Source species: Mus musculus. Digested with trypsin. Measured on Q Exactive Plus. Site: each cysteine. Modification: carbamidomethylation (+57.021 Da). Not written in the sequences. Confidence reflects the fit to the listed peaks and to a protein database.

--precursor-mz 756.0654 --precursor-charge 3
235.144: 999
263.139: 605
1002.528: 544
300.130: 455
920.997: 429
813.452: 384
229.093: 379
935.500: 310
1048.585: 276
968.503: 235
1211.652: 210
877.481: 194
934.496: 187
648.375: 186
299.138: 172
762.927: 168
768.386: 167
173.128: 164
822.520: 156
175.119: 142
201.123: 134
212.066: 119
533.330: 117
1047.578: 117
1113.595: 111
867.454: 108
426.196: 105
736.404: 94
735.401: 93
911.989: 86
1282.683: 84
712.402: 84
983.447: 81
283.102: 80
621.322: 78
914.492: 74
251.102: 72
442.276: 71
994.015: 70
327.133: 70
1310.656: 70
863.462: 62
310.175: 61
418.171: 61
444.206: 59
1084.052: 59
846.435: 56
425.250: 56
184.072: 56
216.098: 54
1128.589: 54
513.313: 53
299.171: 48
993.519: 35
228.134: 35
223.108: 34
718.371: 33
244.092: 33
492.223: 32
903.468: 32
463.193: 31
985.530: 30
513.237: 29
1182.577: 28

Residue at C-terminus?
Arginine, i.e. R.

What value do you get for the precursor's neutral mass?
2265.174 Da, the result of (m/z minus 1.00728) times 3.

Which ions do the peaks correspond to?
ion	m/z
a2	235.144
b2	263.139
y18++	1002.528
y17++	920.997
y15++	813.452
y16++	877.481
y12++	648.375
int YY-CO	299.138
y14++	762.927
y8	822.520
y1	175.119
y10++	533.330
y17-H2O++	911.989
y13++	712.402
int YS	251.102
y4	442.276
y18-NH3++	994.015
int YY	327.133
y19++	1084.052
y4-NH3	425.250
int SQ	216.098
y5	513.313
y18-H2O++	993.519
int YS-CO	223.108
b4	513.237

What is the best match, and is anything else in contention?
VYYSQTTQTESRPLVAPGIR
Conf.: confident
Other candidates: n/a